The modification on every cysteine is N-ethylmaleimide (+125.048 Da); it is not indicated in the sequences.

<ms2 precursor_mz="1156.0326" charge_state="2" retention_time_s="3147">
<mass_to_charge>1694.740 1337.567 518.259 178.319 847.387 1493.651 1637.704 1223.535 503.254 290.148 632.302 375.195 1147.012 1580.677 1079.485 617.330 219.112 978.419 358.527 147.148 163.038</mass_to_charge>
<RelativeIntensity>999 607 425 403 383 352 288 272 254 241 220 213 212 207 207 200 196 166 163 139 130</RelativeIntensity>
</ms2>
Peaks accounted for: 375.195 (y3), 503.254 (y5), 632.302 (y6), 847.387 (y9), 978.419 (y10), 1079.485 (y11), 1223.535 (y13), 1337.567 (y14), 1493.651 (y16), 1580.677 (y17), 1637.704 (y18), 1694.740 (y19), 219.112 (b2), 290.148 (b3), 518.259 (b5), 617.330 (b6), 1147.012 (precursor-H2O++)
Putative IDs:
* FAAVEVGGSGVNGSTMGSAEGAAER - confident, 99%
Precursor error: -1.7 ppm; Intensity explained: 87%; Bond coverage: 15 of 24; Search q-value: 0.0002; Species: Rhodotorula toruloides

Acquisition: The study's record names Yarrowia lipolytica and Rhodotorula toruloides. Conditions of this sample: strain: IFO0880; material: cells; method: label-free data-dependent acquisition, Orbitrap Fusion Lumos. The digest was prepared with trypsin. Dissociation method: HCD.